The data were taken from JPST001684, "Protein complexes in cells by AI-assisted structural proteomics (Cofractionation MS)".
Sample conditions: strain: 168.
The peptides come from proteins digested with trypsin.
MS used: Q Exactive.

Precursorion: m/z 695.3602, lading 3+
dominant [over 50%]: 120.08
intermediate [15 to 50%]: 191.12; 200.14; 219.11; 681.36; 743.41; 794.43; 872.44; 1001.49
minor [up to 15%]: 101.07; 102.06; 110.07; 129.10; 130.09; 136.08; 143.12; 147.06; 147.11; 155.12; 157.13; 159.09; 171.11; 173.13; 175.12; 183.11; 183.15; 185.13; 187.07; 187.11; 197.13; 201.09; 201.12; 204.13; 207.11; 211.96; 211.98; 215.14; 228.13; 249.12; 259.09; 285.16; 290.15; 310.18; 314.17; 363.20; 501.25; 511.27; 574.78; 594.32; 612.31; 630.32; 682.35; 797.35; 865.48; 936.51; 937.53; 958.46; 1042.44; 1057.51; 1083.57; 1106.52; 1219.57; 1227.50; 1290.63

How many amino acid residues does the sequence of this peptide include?
Length: 19 residues.

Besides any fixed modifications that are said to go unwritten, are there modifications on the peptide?
The answer is no.

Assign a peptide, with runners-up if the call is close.
RGESLSIEEFAALSNGLYK (0.99)

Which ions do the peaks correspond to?
immonium F at 120.08; b9+ at 1001.49; b8+ at 872.44; internal FA-CO at 191.12; y6+ at 681.36; b7+ at 743.41; y7+ at 794.43; internal FA at 219.11; y8+ at 865.48; immonium Y at 136.08; immonium E at 102.06; y1-H2O+ at 129.10; y1+ at 147.11; b6+ at 630.32; internal SL at 201.12; y9+ at 936.51; internal EE at 259.09; internal FAA at 290.15; y2+ at 310.18; b9++ at 501.25; b12+ at 1290.63; y1-NH3+ at 130.09; internal SL-CO at 173.13; b6-H2O+ at 612.31; internal SL-H2O at 183.11; internal GL at 171.11; internal AL-CO at 157.13; b10++ at 574.78; internal NGL at 285.16; y5+ at 594.32; y10+ at 1083.57; internal GE at 187.07; b7-H2O++ at 363.20; internal GL-CO at 143.12; internal AL at 185.13

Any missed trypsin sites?
Cleavage was missed after R1, for a total of 1.

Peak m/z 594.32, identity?
The peak at m/z 594.32 is y5+: the last 5 residues (NGLYK), charge 1+.